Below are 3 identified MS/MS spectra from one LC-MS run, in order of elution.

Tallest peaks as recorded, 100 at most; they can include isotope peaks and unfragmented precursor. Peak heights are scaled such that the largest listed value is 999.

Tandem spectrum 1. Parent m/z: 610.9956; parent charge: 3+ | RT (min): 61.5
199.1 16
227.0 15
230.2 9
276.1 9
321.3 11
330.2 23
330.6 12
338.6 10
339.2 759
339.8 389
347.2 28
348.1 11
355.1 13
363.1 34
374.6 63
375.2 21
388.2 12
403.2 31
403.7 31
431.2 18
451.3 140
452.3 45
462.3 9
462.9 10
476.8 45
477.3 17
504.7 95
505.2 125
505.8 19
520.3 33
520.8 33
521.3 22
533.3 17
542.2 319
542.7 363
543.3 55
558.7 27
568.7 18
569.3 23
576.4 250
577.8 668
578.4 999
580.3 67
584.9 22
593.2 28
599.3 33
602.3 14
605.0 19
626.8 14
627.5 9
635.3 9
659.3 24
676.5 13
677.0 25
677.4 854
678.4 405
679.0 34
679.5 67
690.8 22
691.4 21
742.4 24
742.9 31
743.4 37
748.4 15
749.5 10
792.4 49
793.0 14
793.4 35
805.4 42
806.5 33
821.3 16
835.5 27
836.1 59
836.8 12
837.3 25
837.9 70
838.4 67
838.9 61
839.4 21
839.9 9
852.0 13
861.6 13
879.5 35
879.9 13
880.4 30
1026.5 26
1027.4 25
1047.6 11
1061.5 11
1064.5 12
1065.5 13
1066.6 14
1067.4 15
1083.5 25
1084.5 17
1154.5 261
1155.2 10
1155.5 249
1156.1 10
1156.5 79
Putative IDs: {"[+304.2071]-SDEGVSFGAPEK[+304.2071]": "99%"}
Calculated monoisotopic mass: 1829.9656 Da; Share of listed intensity explained: 49%; Backbone bonds with an ion: 7 of 11; Measured neutral mass: 1829.965 Da
Assignments:
- 339.2: y3++
- 451.3: y1
- 452.3: y1 13C
- 476.8: y6++
- 504.7: b7-H2O++
- 520.3: y7++
- 542.7: b8++
- 577.8: b9++
- 580.3: y2
- 659.3: y3-H2O
- 677.4: y3
- 678.4: y3 13C
- 690.8: b11++
- 792.4: b5
- 805.4: y5
- 879.5: b6
- 1026.5: b7
- 1083.5: b8
- 1084.5: b8 13C
- 1154.5: b9

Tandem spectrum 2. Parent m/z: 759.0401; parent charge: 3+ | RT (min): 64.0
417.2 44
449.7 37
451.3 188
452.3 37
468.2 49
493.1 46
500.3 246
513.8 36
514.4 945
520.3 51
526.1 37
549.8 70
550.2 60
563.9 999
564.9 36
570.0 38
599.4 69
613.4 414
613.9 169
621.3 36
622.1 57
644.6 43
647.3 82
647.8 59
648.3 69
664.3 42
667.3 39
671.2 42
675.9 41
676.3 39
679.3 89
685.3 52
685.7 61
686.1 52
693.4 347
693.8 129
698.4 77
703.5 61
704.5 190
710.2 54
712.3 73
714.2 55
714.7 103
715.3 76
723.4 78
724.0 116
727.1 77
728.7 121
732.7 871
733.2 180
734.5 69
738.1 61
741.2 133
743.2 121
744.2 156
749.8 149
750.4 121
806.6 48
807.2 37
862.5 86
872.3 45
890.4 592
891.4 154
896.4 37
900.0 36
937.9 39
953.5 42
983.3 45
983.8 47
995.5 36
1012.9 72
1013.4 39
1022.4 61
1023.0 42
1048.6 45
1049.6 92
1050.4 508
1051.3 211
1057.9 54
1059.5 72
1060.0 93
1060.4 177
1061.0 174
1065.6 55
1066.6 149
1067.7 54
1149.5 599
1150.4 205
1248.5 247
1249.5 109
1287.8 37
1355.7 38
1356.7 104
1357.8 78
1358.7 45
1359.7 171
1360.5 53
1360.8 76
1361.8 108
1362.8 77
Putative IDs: {"[+304.2071]-ATGLGWHVVC[+57.0215]EPSC[+57.0215]ANGR": "99%"}
Calculated monoisotopic mass: 2274.0958 Da; Share of listed intensity explained: 46%; Backbone bonds with an ion: 8 of 17; Taxon: Streptomyces formicae; Measured neutral mass: 2274.098 Da
Assignments:
- 417.2: y4
- 514.4: b7++
- 563.9: b8++
- 613.4: b9++
- 647.3: b4
- 664.3: y6
- 693.4: y12++ or b10++
- 704.5: b5
- 743.2: y7-H2O
- 744.2: y7-NH3
- 862.5: a6 or y15-H2O++
- 872.3: y8-H2O
- 890.4: b6 or y8
- 900.0: y16++
- 1050.4: y9
- 1051.3: y9 13C
- 1149.5: y10
- 1150.4: y10 13C
- 1248.5: y11
- 1249.5: y11 13C

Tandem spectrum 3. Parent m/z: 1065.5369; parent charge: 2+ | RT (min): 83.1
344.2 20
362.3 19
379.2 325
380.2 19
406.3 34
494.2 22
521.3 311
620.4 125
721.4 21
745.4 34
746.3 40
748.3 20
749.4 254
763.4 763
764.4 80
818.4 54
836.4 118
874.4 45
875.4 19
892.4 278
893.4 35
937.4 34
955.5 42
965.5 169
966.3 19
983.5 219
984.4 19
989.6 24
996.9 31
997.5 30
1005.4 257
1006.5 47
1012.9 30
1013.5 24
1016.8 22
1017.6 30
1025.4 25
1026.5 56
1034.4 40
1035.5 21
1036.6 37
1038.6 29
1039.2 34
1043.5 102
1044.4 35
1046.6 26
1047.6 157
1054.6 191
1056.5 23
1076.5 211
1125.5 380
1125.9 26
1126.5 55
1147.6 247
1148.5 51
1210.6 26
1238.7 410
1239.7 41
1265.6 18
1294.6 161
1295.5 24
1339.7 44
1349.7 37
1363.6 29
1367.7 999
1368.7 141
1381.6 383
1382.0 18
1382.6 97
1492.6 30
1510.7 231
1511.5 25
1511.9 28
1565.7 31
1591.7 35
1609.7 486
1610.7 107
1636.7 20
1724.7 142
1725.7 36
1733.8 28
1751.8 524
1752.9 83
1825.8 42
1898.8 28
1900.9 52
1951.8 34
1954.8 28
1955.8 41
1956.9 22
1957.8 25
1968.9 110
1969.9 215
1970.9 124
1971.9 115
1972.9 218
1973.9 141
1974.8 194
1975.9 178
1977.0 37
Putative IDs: {"[+304.2071]-TDVESFAALEPTADGFR": "99%"}
Calculated monoisotopic mass: 2129.0602 Da; Share of listed intensity explained: 77%; Backbone bonds with an ion: 14 of 16; Taxon: Streptomyces formicae; Measured neutral mass: 2129.059 Da
Assignments:
- 362.3: y3-NH3
- 379.2: y3
- 380.2: y3 13C
- 406.3: b1
- 494.2: y4
- 521.3: b2
- 620.4: b3
- 721.4: a4
- 745.4: y7-H2O
- 746.3: y7-NH3
- 749.4: b4
- 763.4: y7
- 764.4: y7 13C
- 818.4: b5-H2O
- 836.4: b5
- 874.4: y8-H2O
- 892.4: y8
- 893.4: y8 13C
- 955.5: a6
- 965.5: b6-H2O
- 983.5: b6
- 984.4: b6 13C
- 1005.4: y9
- 1006.5: y9 13C
- 1026.5: a7
- 1036.6: b7-H2O
- 1054.6: b7
- 1076.5: y10
- 1125.5: b8
- 1147.6: y11
- 1148.5: y11 13C
- 1238.7: b9
- 1239.7: b9 13C
- 1294.6: y12
- 1295.5: y12 13C
- 1339.7: a10
- 1349.7: b10-H2O
- 1363.6: y13-H2O
- 1367.7: b10
- 1368.7: b10 13C
- 1381.6: y13
- 1492.6: y14-H2O
- 1510.7: y14
- 1511.5: y14 13C
- 1565.7: b12
- 1591.7: y15-H2O
- 1609.7: y15
- 1610.7: y15 13C
- 1636.7: b13
- 1724.7: y16
- 1725.7: y16 13C
- 1733.8: b14-H2O
- 1751.8: b14
- 1752.9: b14 13C
- 1955.8: b16
- 1956.9: b16 13C

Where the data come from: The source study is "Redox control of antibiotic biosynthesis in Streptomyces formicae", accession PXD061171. Species: Streptomyces formicae. Sample conditions: material: whole-cell biomass; medium: SFM agar; time: 5 days growth. The enzyme used for digestion was trypsin. Instrument: Orbitrap Eclipse, CID. Fragment m/z values are accurate only to about 0.5.